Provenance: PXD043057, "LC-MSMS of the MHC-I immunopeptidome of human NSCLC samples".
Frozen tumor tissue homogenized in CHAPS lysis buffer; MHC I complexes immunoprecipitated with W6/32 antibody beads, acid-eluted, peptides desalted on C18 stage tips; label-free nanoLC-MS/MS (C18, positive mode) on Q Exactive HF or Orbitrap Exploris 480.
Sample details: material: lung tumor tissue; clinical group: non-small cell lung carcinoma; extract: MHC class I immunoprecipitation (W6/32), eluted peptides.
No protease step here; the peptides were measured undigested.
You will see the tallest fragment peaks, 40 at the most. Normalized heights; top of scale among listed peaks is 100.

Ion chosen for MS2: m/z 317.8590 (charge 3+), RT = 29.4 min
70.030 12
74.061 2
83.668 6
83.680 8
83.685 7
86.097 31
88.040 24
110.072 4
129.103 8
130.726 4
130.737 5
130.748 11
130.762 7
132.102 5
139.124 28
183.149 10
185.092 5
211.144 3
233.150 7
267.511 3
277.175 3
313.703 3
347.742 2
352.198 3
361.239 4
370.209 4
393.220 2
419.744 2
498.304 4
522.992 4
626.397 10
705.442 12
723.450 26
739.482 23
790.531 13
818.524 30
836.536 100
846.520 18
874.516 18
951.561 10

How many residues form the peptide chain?
Length: 8 residues.

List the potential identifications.
1. DPLKKHTL - 0.99

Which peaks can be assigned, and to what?
imm(T) at 74.061; imm(L/I) at 86.097; a1+ at 88.040; imm(H) at 110.072; y1+ at 132.102; PL-CO internal at 183.149; a2+ at 185.092; PL internal at 211.144; y2+ at 233.150; y5++ at 313.703; y3-H2O+ at 352.198; y6-H2O++ at 361.239; y3+ at 370.209; y4+ at 498.304; y5+ at 626.397; PLKKHT internal at 705.442; y6+ at 739.482; y7-H2O+ at 818.524; y7+ at 836.536; parent+ at 951.561

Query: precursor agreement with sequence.
The theoretical value, m/z 317.8589, yields a relative error of +0.3 ppm.

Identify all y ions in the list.
y1, y2, y3, y4, y5, y6 and y7.

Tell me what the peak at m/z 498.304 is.
m/z 498.304, ion y4+, the last 4 residues (KHTL), charge 1+.

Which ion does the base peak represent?
The m/z 836.536 peak is y7+, meaning the last 7 residues (PLKKHTL), charge 1+.